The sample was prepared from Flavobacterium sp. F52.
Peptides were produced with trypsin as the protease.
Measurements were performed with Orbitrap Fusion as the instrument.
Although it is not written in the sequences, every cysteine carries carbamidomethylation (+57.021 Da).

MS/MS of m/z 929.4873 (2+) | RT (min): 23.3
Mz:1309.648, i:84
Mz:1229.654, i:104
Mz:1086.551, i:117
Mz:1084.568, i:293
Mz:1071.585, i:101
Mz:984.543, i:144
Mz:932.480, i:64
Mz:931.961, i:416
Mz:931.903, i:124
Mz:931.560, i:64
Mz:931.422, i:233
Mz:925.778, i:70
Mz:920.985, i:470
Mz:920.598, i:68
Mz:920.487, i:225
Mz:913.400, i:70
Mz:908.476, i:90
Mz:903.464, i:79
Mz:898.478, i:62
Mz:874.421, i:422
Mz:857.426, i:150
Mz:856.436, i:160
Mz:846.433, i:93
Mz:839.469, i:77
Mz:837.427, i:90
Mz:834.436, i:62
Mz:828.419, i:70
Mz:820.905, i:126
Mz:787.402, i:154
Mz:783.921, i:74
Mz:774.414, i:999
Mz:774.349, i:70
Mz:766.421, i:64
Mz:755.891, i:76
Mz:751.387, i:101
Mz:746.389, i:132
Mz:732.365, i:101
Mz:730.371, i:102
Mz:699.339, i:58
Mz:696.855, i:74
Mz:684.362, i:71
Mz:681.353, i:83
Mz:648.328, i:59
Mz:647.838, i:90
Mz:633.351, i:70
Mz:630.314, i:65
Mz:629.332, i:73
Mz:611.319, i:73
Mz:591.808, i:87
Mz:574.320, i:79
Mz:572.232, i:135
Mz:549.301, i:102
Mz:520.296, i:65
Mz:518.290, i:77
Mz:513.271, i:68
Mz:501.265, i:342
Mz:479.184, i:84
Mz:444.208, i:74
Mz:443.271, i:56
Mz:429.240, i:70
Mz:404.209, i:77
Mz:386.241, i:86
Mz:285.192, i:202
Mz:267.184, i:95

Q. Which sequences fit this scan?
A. GKVTDQTGSPLPGATVMAK (firm)

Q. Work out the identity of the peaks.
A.
774.414	y8
920.985	parent-NH3^2+
874.421	b9
501.265	b5
1084.568	b11
920.487	parent-H2O^2+
285.192	b3
856.436	b18^2+
787.402	b8
984.543	y10
746.389	b16-H2O^2+
820.905	b17^2+
1229.654	y13
549.301	y5
730.371	b7
1071.585	y11
267.184	b3-H2O
846.433	a9
386.241	b4
444.208	int. VTDQ
696.855	b15-H2O^2+
611.319	b6-H2O
629.332	b6
828.419	y17-NH3^2+

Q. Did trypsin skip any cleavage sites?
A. Yes, 1; the enzyme did not cut after K2.

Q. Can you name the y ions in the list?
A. y5, y8, y10, y11 and y13.

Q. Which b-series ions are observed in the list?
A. b3, b4, b5, b6, b7, b8, b9, b11, b17 and b18.